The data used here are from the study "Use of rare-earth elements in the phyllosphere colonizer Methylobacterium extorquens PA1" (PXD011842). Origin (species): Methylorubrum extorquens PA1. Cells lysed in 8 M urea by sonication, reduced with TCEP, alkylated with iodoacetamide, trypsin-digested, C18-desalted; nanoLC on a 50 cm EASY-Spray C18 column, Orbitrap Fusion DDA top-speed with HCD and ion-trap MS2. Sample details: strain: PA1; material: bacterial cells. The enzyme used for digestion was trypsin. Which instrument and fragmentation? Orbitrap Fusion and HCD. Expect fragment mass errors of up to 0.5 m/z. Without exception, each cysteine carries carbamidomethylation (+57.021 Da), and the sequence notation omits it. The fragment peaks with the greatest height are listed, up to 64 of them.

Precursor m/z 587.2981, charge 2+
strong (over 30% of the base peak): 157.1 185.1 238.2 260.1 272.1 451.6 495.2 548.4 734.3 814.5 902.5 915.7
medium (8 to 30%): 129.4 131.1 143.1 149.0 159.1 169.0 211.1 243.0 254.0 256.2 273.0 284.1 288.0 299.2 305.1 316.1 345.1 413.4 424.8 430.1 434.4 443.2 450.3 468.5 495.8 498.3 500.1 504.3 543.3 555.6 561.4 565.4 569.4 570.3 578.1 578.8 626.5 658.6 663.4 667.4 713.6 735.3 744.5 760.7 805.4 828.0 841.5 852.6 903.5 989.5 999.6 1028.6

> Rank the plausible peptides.
LASPAWNETGK
Estimated confidence: very strong

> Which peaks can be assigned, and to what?
y3 305.1
y4 434.4
y5 548.4
y6 734.3
y7 805.4
y8 902.5
y8++ 451.6
y9 989.5
y9++ 495.2
b2 185.1
b3 272.1
b6 626.5
a2 157.1
W immonium 159.1
y6 13C 735.3
y8 13C 903.5

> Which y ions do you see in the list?
y3, y4, y5, y6, y7, y8 and y9.